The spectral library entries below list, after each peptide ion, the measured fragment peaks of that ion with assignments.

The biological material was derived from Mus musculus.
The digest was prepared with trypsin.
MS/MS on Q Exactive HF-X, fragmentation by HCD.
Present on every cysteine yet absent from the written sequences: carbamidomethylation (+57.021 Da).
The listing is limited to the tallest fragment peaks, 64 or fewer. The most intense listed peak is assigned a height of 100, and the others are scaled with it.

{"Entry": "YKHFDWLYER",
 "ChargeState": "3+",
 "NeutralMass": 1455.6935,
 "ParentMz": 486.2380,
 "mz_array": [101.071, 102.055, 104.053, 110.072, 120.081, 129.102, 130.065, 130.087, 136.076, 143.118, 147.113, 155.118, 159.092, 171.113, 173.129, 175.119, 183.113, 199.180, 201.123, 215.140, 216.871, 225.099, 231.124, 234.117, 243.134, 285.135, 292.165, 304.162, 339.141, 346.164, 371.547, 400.161, 411.217, 425.205, 439.204, 458.212, 467.225, 470.298, 473.238, 479.591, 481.748, 490.262, 498.294, 515.328, 580.308, 583.381, 583.775, 584.390, 628.410, 630.342, 653.323, 671.360, 691.322, 712.435, 729.425, 758.328, 759.334, 766.392, 773.478, 781.383, 800.395, 857.423, 860.517, 877.393],
 "intensity_array": [6, 13, 6, 41, 46, 55, 25, 8, 56, 9, 13, 5, 34, 10, 17, 38, 10, 8, 12, 8, 8, 7, 7, 5, 7, 7, 5, 38, 8, 13, 7, 12, 5, 12, 9, 13, 100, 8, 5, 11, 9, 7, 6, 11, 36, 9, 6, 11, 5, 6, 5, 12, 8, 7, 6, 31, 34, 15, 12, 9, 6, 23, 12, 8],
 "ann": ["", "imm E", "", "imm H", "imm F", "", "", "", "imm Y", "", "", "", "imm W", "", "", "y(1)", "", "", "", "", "", "", "", "y(3)(2+)", "", "int. HF", "b(2)", "y(2)", "", "b(5)(2+)", "", "int. HFD", "b(3)-18", "", "b(6)(2+)", "", "y(3)", "", "", "", "", "", "", "", "y(4)", "", "", "", "", "", "", "", "b(5)", "", "", "", "", "y(5)", "", "", "", "", "", "b(6)"]}
Estimated confidence: confident

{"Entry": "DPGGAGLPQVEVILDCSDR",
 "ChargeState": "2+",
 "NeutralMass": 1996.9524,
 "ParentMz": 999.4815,
 "mz_array": [110.072, 120.081, 129.102, 136.076, 157.097, 158.960, 159.113, 175.119, 183.150, 185.092, 202.082, 212.103, 213.159, 226.119, 254.114, 272.124, 283.141, 283.177, 303.920, 325.187, 327.131, 367.198, 370.172, 398.168, 402.162, 437.181, 453.249, 454.233, 455.188, 466.222, 531.278, 537.208, 539.330, 540.278, 550.262, 553.297, 568.273, 652.235, 673.813, 674.313, 702.391, 715.852, 765.319, 790.903, 818.890, 878.403, 892.452, 941.961, 977.477, 990.476, 1018.982, 1019.486, 1059.388, 1106.516, 1205.583, 1206.914, 1276.619, 1276.962, 1277.302, 1333.642, 1430.696, 1543.773, 1600.815, 1601.796],
 "intensity_array": [6, 5, 4, 5, 6, 4, 3, 13, 7, 11, 3, 4, 3, 5, 8, 5, 9, 5, 10, 6, 5, 4, 4, 11, 6, 4, 7, 3, 30, 6, 3, 11, 3, 22, 8, 4, 81, 8, 3, 4, 4, 18, 11, 3, 3, 11, 4, 4, 7, 4, 5, 8, 3, 14, 7, 4, 4, 5, 8, 3, 100, 3, 7, 4],
 "ann": ["", "", "", "", "", "", "", "y(1)", "", "a(2)", "", "int. PGG", "int. VI", "int. PQ", "", "", "int. PGGA", "", "", "int. PQV", "b(4)", "", "a(5)", "b(5)", "", "b(6)-18", "int. PGGAGL", "int. PQVE", "b(6)", "", "", "y(4)", "", "a(7)", "b(7)-18", "int. PQVEV", "b(7)", "y(5)", "", "", "", "y(12)(2+)", "y(6)", "", "", "y(7)", "b(10)", "", "y(8)", "precursor-18(2+)", "", "", "", "y(9)", "y(10)", "", "", "", "", "y(11)", "y(12)", "y(13)", "", ""]}
Estimated confidence: confident